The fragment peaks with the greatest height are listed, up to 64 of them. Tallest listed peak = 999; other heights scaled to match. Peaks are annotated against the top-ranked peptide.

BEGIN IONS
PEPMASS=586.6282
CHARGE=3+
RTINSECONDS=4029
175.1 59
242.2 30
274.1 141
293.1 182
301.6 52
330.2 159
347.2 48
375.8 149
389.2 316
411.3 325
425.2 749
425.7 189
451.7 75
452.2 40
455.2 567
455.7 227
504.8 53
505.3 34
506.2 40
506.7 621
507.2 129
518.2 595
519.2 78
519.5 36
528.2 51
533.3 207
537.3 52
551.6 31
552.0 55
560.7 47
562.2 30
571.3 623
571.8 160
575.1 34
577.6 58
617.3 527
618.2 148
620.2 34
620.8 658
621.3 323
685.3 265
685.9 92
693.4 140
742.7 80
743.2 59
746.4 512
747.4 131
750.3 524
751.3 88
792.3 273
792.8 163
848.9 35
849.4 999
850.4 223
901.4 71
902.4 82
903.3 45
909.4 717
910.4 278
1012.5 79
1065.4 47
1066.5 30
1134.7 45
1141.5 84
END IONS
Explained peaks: 175.1 = y1, 274.1 = y2, 389.2 = y3, 518.2 = y4, 617.3 = y5, 746.4 = y6, 909.4 = y7, 455.2 = y7++, 504.8 = y8++, 1065.4 = y9, 693.4 = b3, 750.3 = b4, 375.8 = b4++, 849.4 = b5, 1012.5 = b6, 506.7 = b6++, 1141.5 = b7, 571.3 = b7++, 620.8 = b8++, 685.3 = b9++, 742.7 = b10++, 792.3 = b11++, 562.2 = b7-H2O++, 533.3 = b2 or y9++, 519.2 = y4 isotope, 618.2 = y5 isotope, 747.4 = y6 isotope, 751.3 = b4 isotope, 850.4 = b5 isotope, 910.4 = y7 isotope, 1066.5 = y9 isotope
Ranking:
- [TMTpro]-DLC[Carbamidomethyl]GVYEVEDVR (99%)
Mods: a TMTpro tag on the N-terminus and carbamidomethylation on C3
Theoretical neutral mass: 1756.8626 Da
Bond coverage: 9 of 11
Source protein: Putative DNA-binding protein (KY5_3491, A0A291Q9Y5)
Location: 60-71
Species: Streptomyces formicae
Neutral mass: 1756.863 Da
Order not shown by the fragments: D1-C3

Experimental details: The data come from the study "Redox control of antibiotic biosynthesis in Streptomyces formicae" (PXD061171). Sample source (organism): Streptomyces formicae. Sample details: material: whole-cell biomass; medium: SFM agar; time: 5 days growth. Proteins were subjected to digestion with trypsin. Fragmentation by CID; spectra measured on Orbitrap Eclipse. The fragment scans are low resolution (about ±0.5 m/z).